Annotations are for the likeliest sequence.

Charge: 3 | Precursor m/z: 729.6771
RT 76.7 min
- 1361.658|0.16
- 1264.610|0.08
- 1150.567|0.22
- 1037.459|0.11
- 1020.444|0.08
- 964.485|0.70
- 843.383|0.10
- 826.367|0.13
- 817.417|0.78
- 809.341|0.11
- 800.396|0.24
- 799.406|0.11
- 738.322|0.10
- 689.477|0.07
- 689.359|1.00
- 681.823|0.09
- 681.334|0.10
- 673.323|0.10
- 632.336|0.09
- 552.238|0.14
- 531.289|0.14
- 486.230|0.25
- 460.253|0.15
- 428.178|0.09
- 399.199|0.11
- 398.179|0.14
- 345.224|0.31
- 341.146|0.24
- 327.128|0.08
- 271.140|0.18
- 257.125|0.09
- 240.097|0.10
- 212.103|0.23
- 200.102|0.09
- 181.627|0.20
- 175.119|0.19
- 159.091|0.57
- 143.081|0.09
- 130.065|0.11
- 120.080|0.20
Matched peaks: 120.080 [immonium F] | 143.081 [b2] | 159.091 [immonium W] | 175.119 [y1] | 200.102 [int(AQ)] | 212.103 [int(NP)] | 257.125 [int(QQ)] | 271.140 [b3] | 341.146 [int(PEN)] | 345.224 [y3] | 399.199 [b4] | 428.178 [int(SPEN)] | 460.253 [y4] | 486.230 [b5] | 531.289 [y5] | 552.238 [int(PENPN)] | 632.336 [y6] | 681.334 [y12²⁺] | 689.359 [y7] | 738.322 [int(PENPNW)] | 799.406 [y8-H2O] | 800.396 [y8-NH3] | 809.341 [b8-NH3] | 817.417 [y8] | 826.367 [b8] | 964.485 [y9] | 1020.444 [b10-NH3] | 1037.459 [b10] | 1150.567 [y10] | 1264.610 [y11] | 1361.658 [y12]
Best hit: AAQQSPENPNWFQGTADAVR, confident
Theoretical neutral mass: 2186.0141 Da
Matched intensity: 88%
Bond coverage: 15 of 19
Order not shown by the fragments: P6-N8, A18-V19

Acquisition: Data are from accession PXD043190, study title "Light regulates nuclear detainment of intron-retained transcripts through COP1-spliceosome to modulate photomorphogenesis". Organism: Arabidopsis thaliana. Conditions of this sample: genotype: DCS2 overexpression (YFP tag); treatment: immunoprecipitation bait DCS2 (YFP tag). The protease used was trypsin. Acquisition details: instrument Orbitrap Fusion, fragmentation HCD.